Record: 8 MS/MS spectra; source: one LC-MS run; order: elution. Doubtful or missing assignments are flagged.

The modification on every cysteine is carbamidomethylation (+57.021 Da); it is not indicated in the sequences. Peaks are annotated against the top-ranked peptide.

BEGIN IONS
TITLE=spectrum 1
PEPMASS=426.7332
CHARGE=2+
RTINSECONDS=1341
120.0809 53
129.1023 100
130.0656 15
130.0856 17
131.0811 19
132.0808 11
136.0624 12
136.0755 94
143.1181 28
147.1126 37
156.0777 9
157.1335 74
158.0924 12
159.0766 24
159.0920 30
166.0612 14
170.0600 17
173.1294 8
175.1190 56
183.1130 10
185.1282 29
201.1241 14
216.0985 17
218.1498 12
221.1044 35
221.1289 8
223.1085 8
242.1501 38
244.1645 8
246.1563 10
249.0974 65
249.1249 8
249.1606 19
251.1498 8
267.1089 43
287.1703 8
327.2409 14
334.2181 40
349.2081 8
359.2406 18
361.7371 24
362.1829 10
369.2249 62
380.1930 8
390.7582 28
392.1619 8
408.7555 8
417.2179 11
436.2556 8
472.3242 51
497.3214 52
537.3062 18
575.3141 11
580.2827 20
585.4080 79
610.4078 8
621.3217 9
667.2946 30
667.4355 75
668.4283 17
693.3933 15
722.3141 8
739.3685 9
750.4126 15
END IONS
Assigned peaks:
147.1126  y1 +K
218.1498  y2 +A
436.2556  y4 +FA
537.3062  y5 +T
693.3933  y7 +GV
750.4126  y8 +G
159.0766  b2 +TG
216.0985  b3 +G
129.1023  y1-H2O
130.0856  y1-NH3
201.1241  y2-NH3
131.0811  a2
120.0809  imm F
Candidate: TGGVTFAAK isolated at M+1
Chance of being right: 90%
Bond coverage: 7 of 8; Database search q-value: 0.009; Measured neutral mass: 851.452 Da (M+1 peak)

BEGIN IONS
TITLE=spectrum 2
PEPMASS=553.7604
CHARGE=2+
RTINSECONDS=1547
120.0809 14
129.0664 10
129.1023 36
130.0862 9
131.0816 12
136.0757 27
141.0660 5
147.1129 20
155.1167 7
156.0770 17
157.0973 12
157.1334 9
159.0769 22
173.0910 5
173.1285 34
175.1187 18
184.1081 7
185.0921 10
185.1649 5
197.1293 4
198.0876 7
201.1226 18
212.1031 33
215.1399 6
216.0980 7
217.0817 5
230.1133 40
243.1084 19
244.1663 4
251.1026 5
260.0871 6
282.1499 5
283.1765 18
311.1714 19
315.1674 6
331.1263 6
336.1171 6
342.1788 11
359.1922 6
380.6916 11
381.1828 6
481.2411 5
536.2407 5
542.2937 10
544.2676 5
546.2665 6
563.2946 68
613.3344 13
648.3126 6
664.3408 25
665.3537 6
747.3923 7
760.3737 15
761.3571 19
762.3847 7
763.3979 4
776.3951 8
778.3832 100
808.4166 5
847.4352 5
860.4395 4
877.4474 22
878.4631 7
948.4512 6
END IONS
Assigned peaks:
156.0770  y1 +H
243.1084  y2 +S
342.1788  y3 +V
542.2937  y5 +TV
613.3344  y6 +A
776.3951  y7 +Y
948.4512  y9 +GD
159.0769  b2 +AS
216.0980  b3 +G
331.1263  b4 +D
141.0660  b2-H2O
198.0876  b3-H2O
131.0816  a2
136.0757  imm Y
Candidate: ASGDYATVVSH
Chance of being right: 99%
Bond coverage: 8 of 10; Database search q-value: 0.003; Measured neutral mass: 1105.506 Da

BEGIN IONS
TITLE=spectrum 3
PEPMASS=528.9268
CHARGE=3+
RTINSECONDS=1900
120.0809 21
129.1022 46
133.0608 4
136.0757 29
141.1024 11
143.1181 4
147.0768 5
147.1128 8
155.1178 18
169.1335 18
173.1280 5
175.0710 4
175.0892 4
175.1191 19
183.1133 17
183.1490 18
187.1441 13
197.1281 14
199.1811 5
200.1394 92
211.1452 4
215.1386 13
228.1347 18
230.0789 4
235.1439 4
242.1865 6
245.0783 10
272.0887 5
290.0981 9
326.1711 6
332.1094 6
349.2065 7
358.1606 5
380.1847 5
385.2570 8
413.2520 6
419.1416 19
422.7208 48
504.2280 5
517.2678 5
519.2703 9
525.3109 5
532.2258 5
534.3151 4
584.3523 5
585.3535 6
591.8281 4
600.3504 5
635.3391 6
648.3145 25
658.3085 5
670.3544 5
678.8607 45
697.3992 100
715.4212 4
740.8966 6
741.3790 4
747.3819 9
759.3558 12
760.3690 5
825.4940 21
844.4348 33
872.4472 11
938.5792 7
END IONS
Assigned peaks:
175.1191  y1 +R
658.3085  y5
759.3558  y6 +T
380.1847  y6²⁺
872.4472  y7 +I
211.1452  b2 +PI
326.1711  b3 +D
504.2280  y4-NH3
183.1490  a2
Candidate: PIDCQVITHSMQR
Chance of being right: 65%
Not ruled out: none of these, probability 35%
Measured neutral mass: 1583.759 Da

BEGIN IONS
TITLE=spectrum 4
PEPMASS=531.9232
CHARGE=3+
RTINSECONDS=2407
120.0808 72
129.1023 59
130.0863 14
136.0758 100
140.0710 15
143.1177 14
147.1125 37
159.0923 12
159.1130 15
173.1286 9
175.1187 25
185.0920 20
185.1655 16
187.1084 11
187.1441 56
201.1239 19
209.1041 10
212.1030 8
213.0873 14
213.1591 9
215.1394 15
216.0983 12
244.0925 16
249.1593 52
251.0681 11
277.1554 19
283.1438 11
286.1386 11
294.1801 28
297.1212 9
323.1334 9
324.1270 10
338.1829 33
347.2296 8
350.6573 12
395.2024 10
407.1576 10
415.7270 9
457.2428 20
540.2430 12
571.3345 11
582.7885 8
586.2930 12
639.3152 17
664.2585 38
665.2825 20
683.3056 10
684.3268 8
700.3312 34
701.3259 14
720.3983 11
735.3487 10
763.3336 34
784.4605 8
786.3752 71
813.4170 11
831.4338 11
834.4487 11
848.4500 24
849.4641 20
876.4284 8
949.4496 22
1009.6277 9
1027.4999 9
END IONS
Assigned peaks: -
Candidate: unknown
Measured neutral mass: 1592.748 Da

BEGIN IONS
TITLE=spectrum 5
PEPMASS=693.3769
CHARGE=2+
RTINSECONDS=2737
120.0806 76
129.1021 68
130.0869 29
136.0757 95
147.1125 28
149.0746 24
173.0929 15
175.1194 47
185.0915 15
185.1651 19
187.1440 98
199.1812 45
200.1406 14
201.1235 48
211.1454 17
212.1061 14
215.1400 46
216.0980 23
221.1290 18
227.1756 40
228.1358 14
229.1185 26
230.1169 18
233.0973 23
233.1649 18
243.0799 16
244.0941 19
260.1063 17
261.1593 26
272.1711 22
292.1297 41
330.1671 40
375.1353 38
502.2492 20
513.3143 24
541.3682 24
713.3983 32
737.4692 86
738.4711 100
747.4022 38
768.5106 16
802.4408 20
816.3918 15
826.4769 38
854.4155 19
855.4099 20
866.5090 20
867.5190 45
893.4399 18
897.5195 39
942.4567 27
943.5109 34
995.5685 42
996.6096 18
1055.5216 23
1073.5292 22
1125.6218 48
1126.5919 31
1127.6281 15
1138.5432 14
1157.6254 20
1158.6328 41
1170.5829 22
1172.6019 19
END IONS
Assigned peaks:
175.1194  y1 +R
272.1711  y2 +P
513.3143  y5 +GAL
713.3983  y7 +AE
826.4769  y8 +L
897.5195  y9 +A
1125.6218  y11 +DL
260.1063  b2 +MQ
375.1353  b3 +D
243.0799  b2-NH3
854.4155  b8-H2O
Candidate: MQDLALAEGALPR isolated at M+1
Chance of being right: 90%
Bond coverage: 8 of 12; Measured neutral mass: 1384.739 Da (M+1 peak)

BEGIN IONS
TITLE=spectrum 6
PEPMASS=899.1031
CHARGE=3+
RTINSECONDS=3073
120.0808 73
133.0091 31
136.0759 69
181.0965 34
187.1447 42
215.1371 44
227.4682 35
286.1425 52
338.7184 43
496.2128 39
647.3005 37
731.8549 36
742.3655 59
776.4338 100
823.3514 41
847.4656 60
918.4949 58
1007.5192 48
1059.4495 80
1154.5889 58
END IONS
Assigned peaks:
776.4338  y8
847.4656  y9 +A
918.4949  y10 +A
120.0808  imm F
136.0759  imm Y
Candidate: GLTQNGAGSYGSSFTNSFAAGTSGVSLR isolated at M+1
Chance of being right: 45%
Not ruled out: GLTQN(deam)GAGSYGSSFTNSFAAGTSGVSLR, probability 10%; none of these, probability 45%
Measured neutral mass: 2694.287 Da (M+1 peak)

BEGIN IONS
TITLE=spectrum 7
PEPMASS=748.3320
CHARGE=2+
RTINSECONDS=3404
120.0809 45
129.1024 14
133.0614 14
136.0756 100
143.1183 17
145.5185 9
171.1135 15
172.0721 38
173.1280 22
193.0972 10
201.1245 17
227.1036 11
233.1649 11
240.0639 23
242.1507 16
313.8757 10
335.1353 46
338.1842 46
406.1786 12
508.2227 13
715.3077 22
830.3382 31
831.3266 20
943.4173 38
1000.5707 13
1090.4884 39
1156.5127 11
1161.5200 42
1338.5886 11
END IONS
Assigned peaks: -
Candidate: no reliable match
Measured neutral mass: 1494.649 Da

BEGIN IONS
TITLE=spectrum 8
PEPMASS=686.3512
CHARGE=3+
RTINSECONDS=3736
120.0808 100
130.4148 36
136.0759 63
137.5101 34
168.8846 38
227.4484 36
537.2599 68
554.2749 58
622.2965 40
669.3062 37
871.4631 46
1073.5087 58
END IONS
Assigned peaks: -
Candidate: no peptide assigned
Measured neutral mass: 2056.032 Da

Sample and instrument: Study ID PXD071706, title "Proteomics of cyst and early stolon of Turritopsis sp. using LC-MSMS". Recorded for this sample: organism: Turritopsis sp; material: cyst; treatment: mechanical injury. The protease here was trypsin. Instrument: LTQ Orbitrap, HCD.